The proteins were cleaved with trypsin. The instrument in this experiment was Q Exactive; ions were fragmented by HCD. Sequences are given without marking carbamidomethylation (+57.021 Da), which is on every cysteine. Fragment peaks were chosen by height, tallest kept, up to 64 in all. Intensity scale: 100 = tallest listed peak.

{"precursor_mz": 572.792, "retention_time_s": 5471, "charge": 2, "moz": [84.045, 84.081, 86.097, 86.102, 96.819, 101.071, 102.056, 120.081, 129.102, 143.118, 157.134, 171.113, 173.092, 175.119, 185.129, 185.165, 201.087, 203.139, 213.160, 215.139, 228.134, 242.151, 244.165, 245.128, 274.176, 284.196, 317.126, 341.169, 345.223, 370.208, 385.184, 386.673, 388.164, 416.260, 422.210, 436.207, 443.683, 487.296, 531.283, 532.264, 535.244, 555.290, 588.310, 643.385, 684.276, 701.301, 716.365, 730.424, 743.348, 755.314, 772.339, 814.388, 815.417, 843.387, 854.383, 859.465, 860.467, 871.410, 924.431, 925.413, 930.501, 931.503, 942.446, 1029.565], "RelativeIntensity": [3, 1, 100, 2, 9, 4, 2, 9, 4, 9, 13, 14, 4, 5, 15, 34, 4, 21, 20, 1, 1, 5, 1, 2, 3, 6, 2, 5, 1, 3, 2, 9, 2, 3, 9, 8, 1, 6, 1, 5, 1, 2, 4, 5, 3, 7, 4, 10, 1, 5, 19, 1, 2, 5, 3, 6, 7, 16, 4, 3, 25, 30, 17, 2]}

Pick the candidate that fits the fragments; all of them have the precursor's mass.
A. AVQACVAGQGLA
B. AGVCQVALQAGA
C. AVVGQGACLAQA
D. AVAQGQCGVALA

Option D, AVAQGQCGVALA.

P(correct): 99%
Labelled peaks:
  86.097 imm. L/I
  203.139 y2
  772.339 b8
  942.446 b10
  871.410 b9
  185.129 y2-H2O
  171.113 b2
  143.118 a2
  284.196 int(VAL)
  242.151 b3
  755.314 b8-NH3
  924.431 b10-H2O
  101.071 imm. Q
  925.413 b10-NH3
  370.208 b4
  84.045 imm. Q-NH3
  854.383 b9-NH3
  274.176 y3
  317.126 int(CGV)
  555.290 b6
  388.164 int(CGVA)
  385.184 int(AQGQ)
  228.134 int(GVA)